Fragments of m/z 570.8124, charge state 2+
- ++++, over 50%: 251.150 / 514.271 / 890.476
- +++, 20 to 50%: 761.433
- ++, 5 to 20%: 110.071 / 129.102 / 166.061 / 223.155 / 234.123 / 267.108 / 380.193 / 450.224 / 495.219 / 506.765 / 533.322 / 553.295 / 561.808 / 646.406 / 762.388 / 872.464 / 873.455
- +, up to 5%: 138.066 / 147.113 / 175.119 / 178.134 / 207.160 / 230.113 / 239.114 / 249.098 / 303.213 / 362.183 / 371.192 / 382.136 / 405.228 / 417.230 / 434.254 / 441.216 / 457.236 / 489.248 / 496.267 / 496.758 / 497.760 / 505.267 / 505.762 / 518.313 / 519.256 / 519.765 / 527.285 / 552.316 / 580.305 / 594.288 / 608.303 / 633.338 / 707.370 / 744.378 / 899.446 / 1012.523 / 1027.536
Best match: LHEDLVMRK (near certain, 99%)
Mods: none; Intensity explained: 76%; Bonds covered: 8 of 8; Protein: Small ribosomal subunit protein uS3 (rpsC, B2UMT3); Position in protein: 33-41; Protein's organism: Akkermansia muciniphila; Observed mass: 1139.610 Da
What each peak is: 110.071 imm(H); 129.102 y1-H2O; 147.113 y1; 223.155 a2; 239.114 int. HE-CO; 249.098 int. HE-H2O; 251.150 b2; 267.108 int. HE; 303.213 y2; 362.183 b3-H2O; 380.193 b3; 382.136 int. HED; 417.230 y3-NH3; 434.254 y3; 489.248 b8-NH3²⁺; 495.219 b4; 497.760 b8²⁺; 505.267 y8-H2O²⁺; 505.762 y8-NH3²⁺; 514.271 y8²⁺; 533.322 y4; 561.808 precursor-H2O²⁺; 580.305 a5; 608.303 b5; 646.406 y5; 707.370 b6; 761.433 y6; 872.464 y7-H2O; 873.455 y7-NH3; 890.476 y7; 1027.536 y8

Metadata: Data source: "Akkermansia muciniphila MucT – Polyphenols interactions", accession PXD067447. This one is from Akkermansia muciniphila ATCC BAA-835. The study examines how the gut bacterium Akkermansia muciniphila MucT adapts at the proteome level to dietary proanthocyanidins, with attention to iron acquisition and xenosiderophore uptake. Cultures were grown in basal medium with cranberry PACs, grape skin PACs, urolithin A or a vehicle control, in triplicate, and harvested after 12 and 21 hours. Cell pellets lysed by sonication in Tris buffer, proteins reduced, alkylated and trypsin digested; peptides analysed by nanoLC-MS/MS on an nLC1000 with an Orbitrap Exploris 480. Sample conditions: strain: MucT (ATCC BAA-835); material: cells; medium: basal medium; treatment: vehicle control; time: 21 h. Protease for the digest: trypsin. Fragmentation was carried out by HCD, with Orbitrap Exploris 480 as the instrument.